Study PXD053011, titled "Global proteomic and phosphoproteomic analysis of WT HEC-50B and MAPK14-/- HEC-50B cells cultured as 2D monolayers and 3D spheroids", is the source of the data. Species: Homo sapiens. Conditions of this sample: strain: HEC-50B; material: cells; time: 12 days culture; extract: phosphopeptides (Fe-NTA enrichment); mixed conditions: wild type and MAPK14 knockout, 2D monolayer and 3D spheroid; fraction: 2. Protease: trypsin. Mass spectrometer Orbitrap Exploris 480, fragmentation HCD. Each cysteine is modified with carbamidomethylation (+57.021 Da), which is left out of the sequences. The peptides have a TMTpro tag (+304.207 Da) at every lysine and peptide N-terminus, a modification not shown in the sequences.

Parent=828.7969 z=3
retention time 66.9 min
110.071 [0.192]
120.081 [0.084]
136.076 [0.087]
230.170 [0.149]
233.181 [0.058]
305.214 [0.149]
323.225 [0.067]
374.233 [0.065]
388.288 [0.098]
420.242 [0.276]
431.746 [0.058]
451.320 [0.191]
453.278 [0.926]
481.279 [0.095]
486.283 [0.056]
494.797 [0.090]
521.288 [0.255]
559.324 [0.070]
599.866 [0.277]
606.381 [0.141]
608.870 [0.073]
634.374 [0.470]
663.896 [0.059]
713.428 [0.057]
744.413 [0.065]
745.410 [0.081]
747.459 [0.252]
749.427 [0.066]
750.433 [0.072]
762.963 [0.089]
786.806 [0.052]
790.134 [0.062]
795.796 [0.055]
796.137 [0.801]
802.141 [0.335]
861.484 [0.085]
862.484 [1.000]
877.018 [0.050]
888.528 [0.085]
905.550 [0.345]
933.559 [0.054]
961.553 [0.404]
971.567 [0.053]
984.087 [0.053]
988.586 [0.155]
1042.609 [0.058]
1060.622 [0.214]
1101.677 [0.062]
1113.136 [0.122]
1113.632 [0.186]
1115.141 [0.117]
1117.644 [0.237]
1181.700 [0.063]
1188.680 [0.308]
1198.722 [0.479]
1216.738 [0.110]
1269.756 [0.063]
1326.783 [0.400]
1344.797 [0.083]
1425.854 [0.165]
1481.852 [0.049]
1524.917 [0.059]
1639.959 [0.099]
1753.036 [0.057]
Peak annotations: y1 +K at 451.320, y5 at 905.550, y5 2+ at 453.278, b1 +D at 420.242, b2 +T at 521.288, b3 +I at 634.374, b4 +I at 747.459, b5 +D at 862.484, b6 +V at 961.553, b7 +V at 1060.622, b8 +G at 1117.644, b9 +A at 1188.680, y5-NH3 at 888.528, y6-H3PO4 at 988.586, y6-H3PO4 2+ at 494.797, y7-H3PO4 at 1101.677, y8-H3PO4 at 1198.722, y8-H3PO4 2+ at 599.866, y9-H3PO4 at 1269.756, y10-H3PO4 at 1326.783, y10-H3PO4 2+ at 663.896, y11-H3PO4 at 1425.854, y11-H3PO4 2+ at 713.428, y12-H3PO4 at 1524.917, y12-H3PO4 2+ at 762.963, y13-H3PO4 at 1639.959, y14-H3PO4 at 1753.036, y14-H3PO4 2+ at 877.018, y15-H3PO4 2+ at 933.559, y16-H3PO4 2+ at 984.087, b7-H2O at 1042.609, b12-H3PO4 at 1481.852, a3 at 606.381, precursor-H3PO4 3+ at 796.137, cleaved tag at 305.214
Proposed peptide: DTIIDVVGAPLT[Phospho]PNSRK
Chance of being right: 0.99
Other candidates: none found
Chemical formula: C94[13C]14H185N24[15N]4O35P
Error: +1.7 ppm
Explained intensity: 75%
Bond coverage: 11 of 16
Protein match: DNA methyltransferase 1-associated protein 1 (DMAP1, Q9NPF5)
Protein positions: 434-450
Organism: Homo sapiens
Measured neutral mass: 2483.369 Da
Order not shown by the fragments: P10-T12, P13-R16